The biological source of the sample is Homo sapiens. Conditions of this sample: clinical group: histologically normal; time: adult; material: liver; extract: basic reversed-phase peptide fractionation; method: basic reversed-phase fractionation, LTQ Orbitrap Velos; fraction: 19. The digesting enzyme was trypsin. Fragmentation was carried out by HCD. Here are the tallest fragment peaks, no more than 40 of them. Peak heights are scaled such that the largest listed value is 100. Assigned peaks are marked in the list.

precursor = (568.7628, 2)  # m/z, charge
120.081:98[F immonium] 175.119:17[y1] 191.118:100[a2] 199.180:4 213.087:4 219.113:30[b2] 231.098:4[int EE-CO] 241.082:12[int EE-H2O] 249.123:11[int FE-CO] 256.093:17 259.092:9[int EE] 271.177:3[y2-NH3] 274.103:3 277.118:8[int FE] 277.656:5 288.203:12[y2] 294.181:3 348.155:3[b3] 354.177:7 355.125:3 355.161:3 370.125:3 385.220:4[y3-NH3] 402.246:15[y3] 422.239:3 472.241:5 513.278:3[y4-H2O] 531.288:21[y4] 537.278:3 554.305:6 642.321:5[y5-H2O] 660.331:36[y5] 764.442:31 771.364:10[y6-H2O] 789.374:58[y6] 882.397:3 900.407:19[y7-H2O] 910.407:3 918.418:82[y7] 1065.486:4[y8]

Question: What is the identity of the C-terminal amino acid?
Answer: R = arginine.

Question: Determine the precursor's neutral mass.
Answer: Applying (m/z − 1.00728) × 2 yields 1135.511 Da.

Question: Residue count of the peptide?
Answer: 9 amino acid residues.

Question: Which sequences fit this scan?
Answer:
1. AFEEEQ(deam)NLR	high, 98%

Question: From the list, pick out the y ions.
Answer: y1, y2, y3, y4, y5, y6, y7 and y8.

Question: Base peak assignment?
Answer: The ion a2 gives the peak at m/z 191.118; it corresponds to the first 2 residues (AF), charge 1+, minus CO.